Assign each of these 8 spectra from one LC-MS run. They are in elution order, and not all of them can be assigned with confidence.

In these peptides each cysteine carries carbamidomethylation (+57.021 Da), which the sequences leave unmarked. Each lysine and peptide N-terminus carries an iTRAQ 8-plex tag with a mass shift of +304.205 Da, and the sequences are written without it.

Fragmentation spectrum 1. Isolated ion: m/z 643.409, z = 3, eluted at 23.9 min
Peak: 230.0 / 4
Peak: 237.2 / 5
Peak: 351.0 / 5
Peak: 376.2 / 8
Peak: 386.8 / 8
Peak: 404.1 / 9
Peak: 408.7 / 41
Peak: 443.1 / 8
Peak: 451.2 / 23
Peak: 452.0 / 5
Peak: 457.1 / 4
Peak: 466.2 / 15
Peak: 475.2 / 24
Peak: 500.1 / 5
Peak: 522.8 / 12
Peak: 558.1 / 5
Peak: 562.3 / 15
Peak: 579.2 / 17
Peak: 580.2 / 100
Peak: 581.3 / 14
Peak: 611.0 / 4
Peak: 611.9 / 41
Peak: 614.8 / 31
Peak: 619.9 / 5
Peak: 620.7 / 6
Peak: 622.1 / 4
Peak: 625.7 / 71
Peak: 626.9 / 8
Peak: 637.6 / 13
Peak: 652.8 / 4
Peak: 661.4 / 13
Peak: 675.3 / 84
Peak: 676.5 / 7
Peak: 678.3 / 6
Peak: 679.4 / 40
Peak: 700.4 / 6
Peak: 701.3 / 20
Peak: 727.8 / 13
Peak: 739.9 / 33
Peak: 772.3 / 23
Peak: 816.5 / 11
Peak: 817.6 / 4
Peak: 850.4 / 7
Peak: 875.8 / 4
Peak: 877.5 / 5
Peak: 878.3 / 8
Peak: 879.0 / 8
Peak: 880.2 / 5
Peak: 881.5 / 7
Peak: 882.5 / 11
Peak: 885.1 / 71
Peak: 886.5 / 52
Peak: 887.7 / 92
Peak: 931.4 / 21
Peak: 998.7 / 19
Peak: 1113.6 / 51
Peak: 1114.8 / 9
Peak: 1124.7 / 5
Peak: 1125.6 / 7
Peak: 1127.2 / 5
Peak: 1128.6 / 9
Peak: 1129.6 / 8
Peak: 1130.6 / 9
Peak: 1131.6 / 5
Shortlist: {"AVNNLKTQK": 0.40}
Annotation:
Peak: 230.0 / 4 n/a
Peak: 237.2 / 5 n/a
Peak: 351.0 / 5 n/a
Peak: 376.2 / 8 b1
Peak: 386.8 / 8 n/a
Peak: 404.1 / 9 n/a
Peak: 408.7 / 41 b5++
Peak: 443.1 / 8 n/a
Peak: 451.2 / 23 y1
Peak: 452.0 / 5 y1 isotope
Peak: 457.1 / 4 n/a
Peak: 466.2 / 15 n/a
Peak: 475.2 / 24 b2
Peak: 500.1 / 5 n/a
Peak: 522.8 / 12 n/a
Peak: 558.1 / 5 n/a
Peak: 562.3 / 15 y2-NH3
Peak: 579.2 / 17 y2
Peak: 580.2 / 100 n/a
Peak: 581.3 / 14 n/a
Peak: 611.0 / 4 n/a
Peak: 611.9 / 41 n/a
Peak: 614.8 / 31 n/a
Peak: 619.9 / 5 n/a
Peak: 620.7 / 6 n/a
Peak: 622.1 / 4 n/a
Peak: 625.7 / 71 n/a
Peak: 626.9 / 8 n/a
Peak: 637.6 / 13 precursor-H2O+++
Peak: 652.8 / 4 n/a
Peak: 661.4 / 13 y6-H2O++
Peak: 675.3 / 84 b7++
Peak: 676.5 / 7 n/a
Peak: 678.3 / 6 n/a
Peak: 679.4 / 40 n/a
Peak: 700.4 / 6 n/a
Peak: 701.3 / 20 n/a
Peak: 727.8 / 13 y7++
Peak: 739.9 / 33 b8++
Peak: 772.3 / 23 n/a
Peak: 816.5 / 11 b5
Peak: 817.6 / 4 b5 isotope
Peak: 850.4 / 7 n/a
Peak: 875.8 / 4 n/a
Peak: 877.5 / 5 n/a
Peak: 878.3 / 8 n/a
Peak: 879.0 / 8 n/a
Peak: 880.2 / 5 n/a
Peak: 881.5 / 7 n/a
Peak: 882.5 / 11 n/a
Peak: 885.1 / 71 n/a
Peak: 886.5 / 52 n/a
Peak: 887.7 / 92 n/a
Peak: 931.4 / 21 n/a
Peak: 998.7 / 19 n/a
Peak: 1113.6 / 51 n/a
Peak: 1114.8 / 9 n/a
Peak: 1124.7 / 5 n/a
Peak: 1125.6 / 7 n/a
Peak: 1127.2 / 5 n/a
Peak: 1128.6 / 9 n/a
Peak: 1129.6 / 8 n/a
Peak: 1130.6 / 9 n/a
Peak: 1131.6 / 5 n/a

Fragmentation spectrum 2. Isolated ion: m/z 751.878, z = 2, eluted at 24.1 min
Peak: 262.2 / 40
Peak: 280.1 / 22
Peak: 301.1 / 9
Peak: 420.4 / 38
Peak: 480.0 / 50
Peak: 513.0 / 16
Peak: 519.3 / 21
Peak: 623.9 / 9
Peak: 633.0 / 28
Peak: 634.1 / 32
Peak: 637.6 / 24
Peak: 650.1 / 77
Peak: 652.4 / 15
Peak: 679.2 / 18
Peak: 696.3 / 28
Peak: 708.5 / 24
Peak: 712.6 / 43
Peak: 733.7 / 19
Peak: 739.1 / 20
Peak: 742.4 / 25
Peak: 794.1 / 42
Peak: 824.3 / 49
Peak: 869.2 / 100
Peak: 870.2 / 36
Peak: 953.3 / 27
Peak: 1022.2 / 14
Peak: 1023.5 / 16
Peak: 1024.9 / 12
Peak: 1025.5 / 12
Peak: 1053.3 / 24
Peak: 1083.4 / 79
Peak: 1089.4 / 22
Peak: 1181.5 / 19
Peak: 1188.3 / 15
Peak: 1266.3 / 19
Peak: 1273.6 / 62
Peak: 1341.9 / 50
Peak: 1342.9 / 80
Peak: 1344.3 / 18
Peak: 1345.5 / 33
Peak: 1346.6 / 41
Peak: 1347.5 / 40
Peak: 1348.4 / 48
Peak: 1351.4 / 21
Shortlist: {"DVDLFEMSSR": 0.40}
Annotation:
Peak: 262.2 / 40 y2
Peak: 280.1 / 22 n/a
Peak: 301.1 / 9 n/a
Peak: 420.4 / 38 b1
Peak: 480.0 / 50 y4
Peak: 513.0 / 16 n/a
Peak: 519.3 / 21 b2
Peak: 623.9 / 9 n/a
Peak: 633.0 / 28 n/a
Peak: 634.1 / 32 b3
Peak: 637.6 / 24 n/a
Peak: 650.1 / 77 n/a
Peak: 652.4 / 15 n/a
Peak: 679.2 / 18 n/a
Peak: 696.3 / 28 n/a
Peak: 708.5 / 24 n/a
Peak: 712.6 / 43 n/a
Peak: 733.7 / 19 n/a
Peak: 739.1 / 20 y6-NH3
Peak: 742.4 / 25 n/a
Peak: 794.1 / 42 n/a
Peak: 824.3 / 49 n/a
Peak: 869.2 / 100 y7
Peak: 870.2 / 36 y7 isotope
Peak: 953.3 / 27 n/a
Peak: 1022.2 / 14 n/a
Peak: 1023.5 / 16 b6
Peak: 1024.9 / 12 n/a
Peak: 1025.5 / 12 n/a
Peak: 1053.3 / 24 n/a
Peak: 1083.4 / 79 y9
Peak: 1089.4 / 22 n/a
Peak: 1181.5 / 19 n/a
Peak: 1188.3 / 15 n/a
Peak: 1266.3 / 19 n/a
Peak: 1273.6 / 62 n/a
Peak: 1341.9 / 50 n/a
Peak: 1342.9 / 80 n/a
Peak: 1344.3 / 18 n/a
Peak: 1345.5 / 33 n/a
Peak: 1346.6 / 41 n/a
Peak: 1347.5 / 40 n/a
Peak: 1348.4 / 48 n/a
Peak: 1351.4 / 21 n/a

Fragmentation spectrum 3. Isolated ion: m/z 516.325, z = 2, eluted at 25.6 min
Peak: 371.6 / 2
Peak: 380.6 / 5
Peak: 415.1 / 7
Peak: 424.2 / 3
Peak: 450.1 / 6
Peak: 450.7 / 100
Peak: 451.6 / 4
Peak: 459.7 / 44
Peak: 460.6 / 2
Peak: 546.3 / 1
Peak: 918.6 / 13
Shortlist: unassigned

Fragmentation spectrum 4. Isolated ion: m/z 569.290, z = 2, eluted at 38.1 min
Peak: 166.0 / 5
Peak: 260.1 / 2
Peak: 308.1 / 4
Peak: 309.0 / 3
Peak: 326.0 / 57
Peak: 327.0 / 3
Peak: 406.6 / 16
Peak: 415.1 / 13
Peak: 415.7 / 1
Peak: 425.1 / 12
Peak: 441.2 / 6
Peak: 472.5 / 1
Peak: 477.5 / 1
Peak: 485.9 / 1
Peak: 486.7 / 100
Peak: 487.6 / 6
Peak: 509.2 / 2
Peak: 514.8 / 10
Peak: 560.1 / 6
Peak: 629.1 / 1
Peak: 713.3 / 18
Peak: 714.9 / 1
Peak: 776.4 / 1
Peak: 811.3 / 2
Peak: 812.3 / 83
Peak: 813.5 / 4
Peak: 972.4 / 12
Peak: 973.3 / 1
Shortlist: unknown

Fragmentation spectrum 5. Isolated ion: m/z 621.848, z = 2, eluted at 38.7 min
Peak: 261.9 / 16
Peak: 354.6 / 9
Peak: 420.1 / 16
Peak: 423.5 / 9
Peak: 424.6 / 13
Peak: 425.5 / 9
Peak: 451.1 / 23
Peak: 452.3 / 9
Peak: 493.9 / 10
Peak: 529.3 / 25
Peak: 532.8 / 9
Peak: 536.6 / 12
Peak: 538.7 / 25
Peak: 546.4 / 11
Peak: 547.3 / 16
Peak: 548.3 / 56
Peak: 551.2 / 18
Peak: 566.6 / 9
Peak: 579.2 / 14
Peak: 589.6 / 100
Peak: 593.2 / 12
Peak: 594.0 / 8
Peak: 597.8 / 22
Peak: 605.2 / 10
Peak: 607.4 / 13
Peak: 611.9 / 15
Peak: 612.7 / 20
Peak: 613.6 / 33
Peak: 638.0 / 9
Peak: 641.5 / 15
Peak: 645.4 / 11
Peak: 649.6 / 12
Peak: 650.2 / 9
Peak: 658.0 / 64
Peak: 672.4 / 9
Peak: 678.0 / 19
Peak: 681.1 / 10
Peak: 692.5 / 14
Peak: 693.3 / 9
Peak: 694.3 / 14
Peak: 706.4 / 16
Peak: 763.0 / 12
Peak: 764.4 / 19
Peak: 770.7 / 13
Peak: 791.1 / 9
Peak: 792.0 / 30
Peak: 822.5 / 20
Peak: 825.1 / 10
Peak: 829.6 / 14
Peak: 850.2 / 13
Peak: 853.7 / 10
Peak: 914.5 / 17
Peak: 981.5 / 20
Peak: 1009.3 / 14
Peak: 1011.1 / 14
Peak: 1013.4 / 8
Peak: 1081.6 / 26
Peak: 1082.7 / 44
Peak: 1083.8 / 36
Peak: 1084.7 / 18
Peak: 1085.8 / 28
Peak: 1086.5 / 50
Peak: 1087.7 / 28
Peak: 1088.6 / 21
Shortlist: not identified

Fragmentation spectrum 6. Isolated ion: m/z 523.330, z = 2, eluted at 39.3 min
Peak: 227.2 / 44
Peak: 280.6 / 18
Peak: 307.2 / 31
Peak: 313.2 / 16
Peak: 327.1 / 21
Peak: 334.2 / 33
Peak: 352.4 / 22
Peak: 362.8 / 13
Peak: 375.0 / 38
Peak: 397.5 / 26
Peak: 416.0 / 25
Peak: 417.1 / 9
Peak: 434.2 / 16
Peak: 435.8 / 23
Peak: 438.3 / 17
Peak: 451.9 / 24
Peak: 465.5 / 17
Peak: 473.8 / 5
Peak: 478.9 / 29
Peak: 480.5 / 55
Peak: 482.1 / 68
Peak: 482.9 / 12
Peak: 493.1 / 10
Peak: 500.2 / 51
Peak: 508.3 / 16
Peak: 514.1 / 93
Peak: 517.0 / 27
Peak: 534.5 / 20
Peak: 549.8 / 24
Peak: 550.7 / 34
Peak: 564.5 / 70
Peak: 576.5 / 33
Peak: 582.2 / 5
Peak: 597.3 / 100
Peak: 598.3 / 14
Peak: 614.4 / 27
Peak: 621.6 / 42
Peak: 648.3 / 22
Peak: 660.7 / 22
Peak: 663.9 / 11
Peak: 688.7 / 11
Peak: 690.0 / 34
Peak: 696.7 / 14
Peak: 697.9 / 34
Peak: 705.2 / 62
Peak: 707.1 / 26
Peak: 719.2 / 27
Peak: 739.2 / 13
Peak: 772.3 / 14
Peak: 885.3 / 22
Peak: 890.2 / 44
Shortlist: unidentified

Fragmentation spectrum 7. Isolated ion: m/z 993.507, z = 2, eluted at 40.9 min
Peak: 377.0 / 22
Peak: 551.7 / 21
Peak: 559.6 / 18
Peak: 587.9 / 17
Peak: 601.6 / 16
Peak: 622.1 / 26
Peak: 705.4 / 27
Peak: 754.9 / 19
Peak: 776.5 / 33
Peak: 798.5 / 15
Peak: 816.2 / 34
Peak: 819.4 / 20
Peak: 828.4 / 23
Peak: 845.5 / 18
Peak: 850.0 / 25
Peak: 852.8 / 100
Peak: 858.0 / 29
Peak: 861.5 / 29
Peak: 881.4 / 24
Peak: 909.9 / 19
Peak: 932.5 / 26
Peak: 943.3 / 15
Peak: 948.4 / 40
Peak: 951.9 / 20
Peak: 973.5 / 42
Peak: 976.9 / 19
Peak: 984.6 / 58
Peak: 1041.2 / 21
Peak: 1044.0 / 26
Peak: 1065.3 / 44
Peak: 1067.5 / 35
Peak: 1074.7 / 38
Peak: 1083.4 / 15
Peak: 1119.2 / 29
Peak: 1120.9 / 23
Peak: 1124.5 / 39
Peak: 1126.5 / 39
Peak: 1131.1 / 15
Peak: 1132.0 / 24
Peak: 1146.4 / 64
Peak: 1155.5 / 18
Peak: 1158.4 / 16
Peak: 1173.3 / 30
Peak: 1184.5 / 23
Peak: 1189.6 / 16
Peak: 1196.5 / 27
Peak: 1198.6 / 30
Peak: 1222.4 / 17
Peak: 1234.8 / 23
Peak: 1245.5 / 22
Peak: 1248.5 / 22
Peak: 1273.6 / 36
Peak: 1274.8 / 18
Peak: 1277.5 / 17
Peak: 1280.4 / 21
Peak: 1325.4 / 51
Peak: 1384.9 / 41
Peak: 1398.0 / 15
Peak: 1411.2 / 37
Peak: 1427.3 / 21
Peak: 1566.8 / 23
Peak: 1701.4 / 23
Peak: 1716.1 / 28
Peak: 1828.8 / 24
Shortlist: unassigned

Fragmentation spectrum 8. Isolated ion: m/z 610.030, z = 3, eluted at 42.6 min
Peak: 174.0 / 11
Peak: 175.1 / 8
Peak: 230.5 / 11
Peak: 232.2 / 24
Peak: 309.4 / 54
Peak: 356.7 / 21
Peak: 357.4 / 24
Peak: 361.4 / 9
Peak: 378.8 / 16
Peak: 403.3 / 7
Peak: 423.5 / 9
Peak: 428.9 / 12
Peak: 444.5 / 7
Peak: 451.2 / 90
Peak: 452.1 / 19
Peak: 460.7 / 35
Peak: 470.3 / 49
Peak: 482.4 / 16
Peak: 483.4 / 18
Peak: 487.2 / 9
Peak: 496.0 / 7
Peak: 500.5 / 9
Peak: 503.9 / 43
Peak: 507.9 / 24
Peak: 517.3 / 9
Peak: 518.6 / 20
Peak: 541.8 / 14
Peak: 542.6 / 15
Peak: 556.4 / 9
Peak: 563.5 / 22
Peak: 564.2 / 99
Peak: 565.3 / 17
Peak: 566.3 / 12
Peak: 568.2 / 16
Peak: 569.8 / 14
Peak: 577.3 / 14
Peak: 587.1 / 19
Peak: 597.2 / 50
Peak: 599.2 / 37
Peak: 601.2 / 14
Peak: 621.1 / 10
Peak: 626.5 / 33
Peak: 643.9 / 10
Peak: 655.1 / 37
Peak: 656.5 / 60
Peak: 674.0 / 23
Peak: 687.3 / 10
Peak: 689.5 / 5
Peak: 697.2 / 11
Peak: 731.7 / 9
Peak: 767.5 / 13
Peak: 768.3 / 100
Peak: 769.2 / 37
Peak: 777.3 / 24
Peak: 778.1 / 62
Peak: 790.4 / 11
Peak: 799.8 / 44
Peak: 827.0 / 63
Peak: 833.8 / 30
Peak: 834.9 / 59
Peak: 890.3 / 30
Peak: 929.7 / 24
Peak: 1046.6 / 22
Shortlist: unassigned

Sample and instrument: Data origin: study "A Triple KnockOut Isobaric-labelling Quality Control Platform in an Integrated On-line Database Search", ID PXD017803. This one is from Saccharomyces cerevisiae. Peptides were produced with trypsin as the protease. The experiment used CID for fragmentation. Fragment tolerance: 0.5 m/z.